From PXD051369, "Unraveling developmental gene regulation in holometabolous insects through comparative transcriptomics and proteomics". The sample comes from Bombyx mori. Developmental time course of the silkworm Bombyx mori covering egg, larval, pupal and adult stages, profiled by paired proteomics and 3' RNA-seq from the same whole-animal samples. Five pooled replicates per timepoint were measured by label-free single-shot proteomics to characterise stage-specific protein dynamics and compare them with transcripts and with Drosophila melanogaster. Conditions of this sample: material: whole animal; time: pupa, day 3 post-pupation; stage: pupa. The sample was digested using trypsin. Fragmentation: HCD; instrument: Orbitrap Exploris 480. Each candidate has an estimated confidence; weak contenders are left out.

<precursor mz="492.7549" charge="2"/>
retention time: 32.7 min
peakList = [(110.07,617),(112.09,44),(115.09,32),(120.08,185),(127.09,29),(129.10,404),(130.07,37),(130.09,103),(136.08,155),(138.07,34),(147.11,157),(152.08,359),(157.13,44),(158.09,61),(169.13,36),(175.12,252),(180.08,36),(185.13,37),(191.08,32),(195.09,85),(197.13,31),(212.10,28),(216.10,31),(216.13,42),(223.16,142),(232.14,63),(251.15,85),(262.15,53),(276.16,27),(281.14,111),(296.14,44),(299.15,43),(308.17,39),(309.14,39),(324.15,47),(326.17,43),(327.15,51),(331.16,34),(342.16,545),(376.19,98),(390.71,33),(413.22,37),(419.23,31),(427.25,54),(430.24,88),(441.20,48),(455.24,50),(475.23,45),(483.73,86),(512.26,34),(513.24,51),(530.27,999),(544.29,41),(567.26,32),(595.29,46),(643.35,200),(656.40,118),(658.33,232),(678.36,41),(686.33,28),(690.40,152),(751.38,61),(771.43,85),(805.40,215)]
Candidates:
1) FGHIPNGSR (almost certain, 99%)
Precursor error: +1.6 ppm | Intensity explained: 51% | Source protein: Trehalase (P32358) | Residues: 200-208 | Taxon: Bombyx mori | Neutral mass: 983.495 Da | Order not shown by the fragments: P5-G7
Peak assignments: imm H 110.07, imm R-NH3 112.09, imm F 120.08, y1-NH3 158.09, y1 175.12, int. GH 195.09, int. PN 212.10, int. HI-CO 223.16, int. HI 251.15, y2 262.15, int. GHI 308.17, b3-H2O 324.15, b3 342.16, y7++ 390.71, y8++ 419.23, a4 427.25, b4 455.24, y5-H2O 512.26, y5-NH3 513.24, y5 530.27, y6 643.35